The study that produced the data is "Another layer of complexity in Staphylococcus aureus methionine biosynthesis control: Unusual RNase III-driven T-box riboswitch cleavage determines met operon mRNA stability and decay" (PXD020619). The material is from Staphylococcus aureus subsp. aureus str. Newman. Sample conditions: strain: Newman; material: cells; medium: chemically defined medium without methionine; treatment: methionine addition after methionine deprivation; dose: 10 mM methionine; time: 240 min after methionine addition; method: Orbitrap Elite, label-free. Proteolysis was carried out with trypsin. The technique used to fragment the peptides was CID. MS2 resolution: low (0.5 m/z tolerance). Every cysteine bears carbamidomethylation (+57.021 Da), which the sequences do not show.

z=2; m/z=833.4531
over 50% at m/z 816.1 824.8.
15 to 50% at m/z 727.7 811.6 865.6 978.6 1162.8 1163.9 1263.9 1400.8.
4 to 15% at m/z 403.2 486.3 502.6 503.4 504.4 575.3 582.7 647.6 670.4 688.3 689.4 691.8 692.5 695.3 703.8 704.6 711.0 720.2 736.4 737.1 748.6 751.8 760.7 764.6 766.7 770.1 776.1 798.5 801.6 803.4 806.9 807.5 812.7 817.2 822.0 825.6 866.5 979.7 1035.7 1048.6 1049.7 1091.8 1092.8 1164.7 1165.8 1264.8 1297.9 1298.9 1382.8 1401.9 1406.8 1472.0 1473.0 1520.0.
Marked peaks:
ion	m/z
y4	502.6
y6 +FD	764.6
y7 +T	865.6
y8 +L	978.6
y9 +I	1091.8
y10 +A	1162.8
y11 +T	1263.9
y12 +H	1400.8
y13 +A	1472.0
y13(2+)	736.4
b4	403.2
b5 +T	504.4
b6 +A	575.3
b8 +IL	801.6
b10 +TF	1049.7
b11 +D	1164.7
b12(2+) +E	647.6
b13 +L	1406.8
b14 +L	1520.0
b14(2+)	760.7
y12-18	1382.8
y13-18(2+)	727.7
b5-18	486.3
b7-18	670.4
parent-18(2+)	824.8
y7+i	866.5
y8+i	979.7
y9+i	1092.8
y10+i	1163.9
b11+i	1165.8
y11+i	1264.8
y12+i	1401.9
y13+i	1473.0
Match: GHAHTAILTFDELLK [99%]
Formula: C76H120N20O22
Error: +1.8 ppm
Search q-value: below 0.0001
Observed mass: 1664.892 Da